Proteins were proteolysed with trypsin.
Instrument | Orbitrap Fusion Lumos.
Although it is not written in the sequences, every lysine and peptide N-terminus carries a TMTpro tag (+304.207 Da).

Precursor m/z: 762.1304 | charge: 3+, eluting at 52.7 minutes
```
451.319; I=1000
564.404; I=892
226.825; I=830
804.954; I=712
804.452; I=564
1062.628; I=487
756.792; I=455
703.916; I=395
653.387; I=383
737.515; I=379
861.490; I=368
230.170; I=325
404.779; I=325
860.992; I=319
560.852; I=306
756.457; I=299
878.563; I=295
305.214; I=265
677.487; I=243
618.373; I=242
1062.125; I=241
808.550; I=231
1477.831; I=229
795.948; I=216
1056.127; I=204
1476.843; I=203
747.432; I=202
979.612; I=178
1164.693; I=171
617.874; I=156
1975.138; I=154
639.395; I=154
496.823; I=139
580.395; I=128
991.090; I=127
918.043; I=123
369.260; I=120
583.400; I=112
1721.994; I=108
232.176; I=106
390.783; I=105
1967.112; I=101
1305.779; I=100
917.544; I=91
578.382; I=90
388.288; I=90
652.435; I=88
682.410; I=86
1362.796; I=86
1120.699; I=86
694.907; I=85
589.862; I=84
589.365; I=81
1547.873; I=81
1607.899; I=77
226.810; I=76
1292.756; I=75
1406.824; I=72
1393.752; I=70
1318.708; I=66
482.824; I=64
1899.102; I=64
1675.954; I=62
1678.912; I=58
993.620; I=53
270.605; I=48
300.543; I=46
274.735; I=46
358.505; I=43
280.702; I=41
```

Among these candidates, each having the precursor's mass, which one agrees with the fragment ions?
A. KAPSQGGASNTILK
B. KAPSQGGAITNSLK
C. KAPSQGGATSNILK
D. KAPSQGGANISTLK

C, sequence KAPSQGGATSNILK. Totals of matched b and y ions: 23 for A, 20 for B, 27 for C and 20 for D.

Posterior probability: 99%
Ions assigned:
y1 451.319
y2 564.404
y3 677.487
y5 878.563
y6 979.612
y9 1164.693
y10 1292.756
y12 1476.843
y13 1547.873
b1 737.515
b1^2+ 369.260
b2 808.550
b2^2+ 404.779
b4^2+ 496.823
b5 1120.699
b5^2+ 560.852
b6^2+ 589.365
b7^2+ 617.874
b8 1305.779
b8^2+ 653.387
b9 1406.824
b9^2+ 703.916
b10^2+ 747.432
b11 1607.899
b11^2+ 804.452
b12^2+ 860.992
b13^2+ 917.544
b9-H2O^2+ 694.907
b11-NH3^2+ 795.948
p-NH3^3+ 756.457
tag ion 305.214
b6^2+ iso1 589.862
p-NH3^3+ iso1 756.792
b11^2+ iso1 804.954
b12^2+ iso1 861.490
b13^2+ iso1 918.043